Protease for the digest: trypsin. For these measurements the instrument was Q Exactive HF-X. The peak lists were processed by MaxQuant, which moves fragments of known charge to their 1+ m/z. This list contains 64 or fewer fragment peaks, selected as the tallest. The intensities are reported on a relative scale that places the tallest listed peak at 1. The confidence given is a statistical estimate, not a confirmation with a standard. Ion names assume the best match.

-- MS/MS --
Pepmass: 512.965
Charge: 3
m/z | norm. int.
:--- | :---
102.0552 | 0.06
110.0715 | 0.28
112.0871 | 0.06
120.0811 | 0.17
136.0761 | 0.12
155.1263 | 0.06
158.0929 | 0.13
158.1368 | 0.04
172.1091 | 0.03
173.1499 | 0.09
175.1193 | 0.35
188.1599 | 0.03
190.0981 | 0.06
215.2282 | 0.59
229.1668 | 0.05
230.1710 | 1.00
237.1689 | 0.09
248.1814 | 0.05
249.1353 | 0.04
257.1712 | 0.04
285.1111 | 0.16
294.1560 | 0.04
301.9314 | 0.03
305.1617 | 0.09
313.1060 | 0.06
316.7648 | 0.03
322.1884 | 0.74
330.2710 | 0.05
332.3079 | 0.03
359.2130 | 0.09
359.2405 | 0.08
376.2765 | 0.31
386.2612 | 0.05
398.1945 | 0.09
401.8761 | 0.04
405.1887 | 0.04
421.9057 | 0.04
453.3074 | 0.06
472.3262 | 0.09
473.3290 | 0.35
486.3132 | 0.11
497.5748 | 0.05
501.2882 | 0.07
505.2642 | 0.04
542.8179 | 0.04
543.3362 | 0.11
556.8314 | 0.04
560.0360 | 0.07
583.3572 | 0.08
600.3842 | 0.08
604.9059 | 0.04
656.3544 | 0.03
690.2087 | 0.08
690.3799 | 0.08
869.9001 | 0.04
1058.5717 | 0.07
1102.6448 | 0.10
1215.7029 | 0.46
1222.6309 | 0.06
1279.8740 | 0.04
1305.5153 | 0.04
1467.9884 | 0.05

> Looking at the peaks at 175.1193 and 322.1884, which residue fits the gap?
The separation is 147.0691, consistent with phenylalanine (F) at residue mass 147.0684.

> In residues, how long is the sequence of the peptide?
9 residues.

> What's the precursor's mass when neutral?
1535.873 Da, from (m/z − 1.00728) × 3.

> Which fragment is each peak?
m/z 102.0552: E immonium
m/z 112.0871: R-NH3 immonium
m/z 120.0811: F immonium
m/z 158.0929: y1-NH3
m/z 175.1193: y1
m/z 230.1710: whole tag
m/z 305.1617: y2-NH3
m/z 322.1884: y2
m/z 359.2130: b1
m/z 501.2882: b3
m/z 1215.7029: b7

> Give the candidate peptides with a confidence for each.
[+229.1629]-EAALK[+229.1629]EDFR (good, 95%)